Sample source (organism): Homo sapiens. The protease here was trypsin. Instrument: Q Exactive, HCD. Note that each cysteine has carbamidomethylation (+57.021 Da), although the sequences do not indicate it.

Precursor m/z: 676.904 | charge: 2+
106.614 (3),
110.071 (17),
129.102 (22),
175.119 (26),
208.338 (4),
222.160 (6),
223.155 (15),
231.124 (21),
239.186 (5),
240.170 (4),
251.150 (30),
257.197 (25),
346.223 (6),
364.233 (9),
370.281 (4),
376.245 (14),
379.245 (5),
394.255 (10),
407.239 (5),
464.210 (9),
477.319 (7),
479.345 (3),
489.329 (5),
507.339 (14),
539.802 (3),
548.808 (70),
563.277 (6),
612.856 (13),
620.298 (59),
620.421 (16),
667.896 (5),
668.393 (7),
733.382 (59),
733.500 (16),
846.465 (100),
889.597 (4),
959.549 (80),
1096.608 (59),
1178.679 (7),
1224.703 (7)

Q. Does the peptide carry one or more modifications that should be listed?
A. The answer is no.

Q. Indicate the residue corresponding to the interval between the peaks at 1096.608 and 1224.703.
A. A residue mass of 128.095, that of lysine (K), matches the observed gap of 128.095.

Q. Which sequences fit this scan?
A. KKHLLIGVSSDR - 99%

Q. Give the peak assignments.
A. immonium H 110.071; y1 175.119; int. HL-CO 223.155; b2-H2O 239.186; b2-NH3 240.170; int. HL 251.150; b2 257.197; int. HLL 364.233; b3-H2O 376.245; int. KHL 379.245; b3 394.255; y4 464.210; int. HLLI 477.319; a4 479.345; b4-H2O 489.329; b4 507.339; y10-H2O++ 539.802; y10++ 548.808; y5 563.277; y11++ 612.856; y6 620.298; b5 620.421; precursor-H2O++ 667.896; precursor-NH3++ 668.393; y7 733.382; b6 733.500; y8 846.465; b8 889.597; y9 959.549; y10 1096.608; b11 1178.679; y11 1224.703

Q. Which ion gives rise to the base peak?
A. m/z 846.465, ion y8, the last 8 residues (LIGVSSDR), charge 1+.

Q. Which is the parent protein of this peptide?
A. ATP synthase F(1) complex subunit gamma, mitochondrial (ATP5F1C, P36542), residues 89 to 100.

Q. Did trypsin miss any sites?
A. No cut occurred after K1 and K2, so the count is 2.

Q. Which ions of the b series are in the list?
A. b2, b3, b4, b5, b6, b8 and b11.